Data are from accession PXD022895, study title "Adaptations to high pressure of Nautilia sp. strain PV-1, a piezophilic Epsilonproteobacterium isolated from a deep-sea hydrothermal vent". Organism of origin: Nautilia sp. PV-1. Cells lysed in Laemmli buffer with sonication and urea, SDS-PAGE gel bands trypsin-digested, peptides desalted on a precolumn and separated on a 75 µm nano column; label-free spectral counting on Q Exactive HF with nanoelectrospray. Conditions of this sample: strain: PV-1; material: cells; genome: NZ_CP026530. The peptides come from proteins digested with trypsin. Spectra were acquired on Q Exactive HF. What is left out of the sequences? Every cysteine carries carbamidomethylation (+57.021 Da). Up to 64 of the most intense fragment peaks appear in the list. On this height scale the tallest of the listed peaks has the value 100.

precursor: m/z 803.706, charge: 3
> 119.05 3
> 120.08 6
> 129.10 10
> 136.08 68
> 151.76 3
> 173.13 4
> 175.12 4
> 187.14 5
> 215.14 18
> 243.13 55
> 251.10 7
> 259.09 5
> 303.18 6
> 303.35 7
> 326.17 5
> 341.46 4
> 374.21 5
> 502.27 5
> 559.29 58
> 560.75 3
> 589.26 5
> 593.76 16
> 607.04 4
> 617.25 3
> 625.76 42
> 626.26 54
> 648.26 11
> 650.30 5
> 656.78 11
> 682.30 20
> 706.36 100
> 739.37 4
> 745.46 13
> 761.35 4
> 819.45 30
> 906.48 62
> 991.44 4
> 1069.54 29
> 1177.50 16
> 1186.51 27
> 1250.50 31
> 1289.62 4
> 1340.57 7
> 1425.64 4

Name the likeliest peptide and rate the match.
M[Oxidation]DKEQLTEEGYYSIFGQAGAR (0.99)

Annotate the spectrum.
F immonium 120.08 | Y immonium 136.08 | y1 175.12 | internal-LT-CO 187.14 | internal-LT 215.14 | internal-YS 251.10 | internal-EE 259.09 | y3 303.18 | y4 374.21 | y5 502.27 | y6 559.29 | b9²⁺ 560.75 | b10²⁺ 589.26 | b5 648.26 | y7 706.36 | b6 761.35 | y8 819.45 | y9 906.48 | b8 991.44 | y10 1069.54 | b10 1177.50 | y12 1289.62 | b11 1340.57